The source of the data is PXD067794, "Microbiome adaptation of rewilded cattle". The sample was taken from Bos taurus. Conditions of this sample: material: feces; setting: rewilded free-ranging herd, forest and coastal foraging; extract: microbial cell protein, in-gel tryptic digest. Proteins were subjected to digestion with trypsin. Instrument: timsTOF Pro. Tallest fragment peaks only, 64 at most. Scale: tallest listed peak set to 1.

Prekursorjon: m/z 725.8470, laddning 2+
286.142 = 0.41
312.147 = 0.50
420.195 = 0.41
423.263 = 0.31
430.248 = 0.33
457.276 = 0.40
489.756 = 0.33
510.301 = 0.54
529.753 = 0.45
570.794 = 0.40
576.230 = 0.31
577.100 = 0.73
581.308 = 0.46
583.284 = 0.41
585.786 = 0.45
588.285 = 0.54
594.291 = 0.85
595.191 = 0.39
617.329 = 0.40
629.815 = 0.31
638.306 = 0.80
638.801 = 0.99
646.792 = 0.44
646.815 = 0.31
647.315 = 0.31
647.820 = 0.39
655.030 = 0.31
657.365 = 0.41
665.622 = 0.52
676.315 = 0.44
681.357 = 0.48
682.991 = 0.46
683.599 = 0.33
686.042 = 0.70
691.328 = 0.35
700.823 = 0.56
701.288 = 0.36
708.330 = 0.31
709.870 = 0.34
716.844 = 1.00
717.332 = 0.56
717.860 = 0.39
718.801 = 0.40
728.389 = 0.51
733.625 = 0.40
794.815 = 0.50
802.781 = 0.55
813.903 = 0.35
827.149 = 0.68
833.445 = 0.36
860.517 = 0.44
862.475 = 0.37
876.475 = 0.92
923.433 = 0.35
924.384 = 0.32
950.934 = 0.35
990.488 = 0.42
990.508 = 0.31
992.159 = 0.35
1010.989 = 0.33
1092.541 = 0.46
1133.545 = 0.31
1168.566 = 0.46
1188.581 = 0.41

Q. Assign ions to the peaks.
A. y3 +LYK = 423.263 | y4 +S = 510.301 | y5 +F = 657.365 | y8 +DFA = 990.508 | y11(2+) +SNT = 646.815 | b6 = 576.230 | y10-H2O(2+) = 594.291 | y11-NH3(2+) = 638.306 | b9-NH3 = 924.384 | parent-H2O(2+) = 716.844 | parent-NH3(2+) = 717.332 | y11(2+) iso1 = 647.315 | y11(2+) iso2 = 647.820

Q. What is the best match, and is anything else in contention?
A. ASSNTDFAFSLYK
Match probability: 99%

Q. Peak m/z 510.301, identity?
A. That peak, m/z 510.301, is y4: the last 4 residues (SLYK), charge 1+.

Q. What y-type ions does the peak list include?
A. y3, y4, y5, y8 and y11.

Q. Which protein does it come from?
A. Serpin A3-1 (SERPINA3-1, Q9TTE1), residues 44 to 56; it is shared, with other genes numbering 11.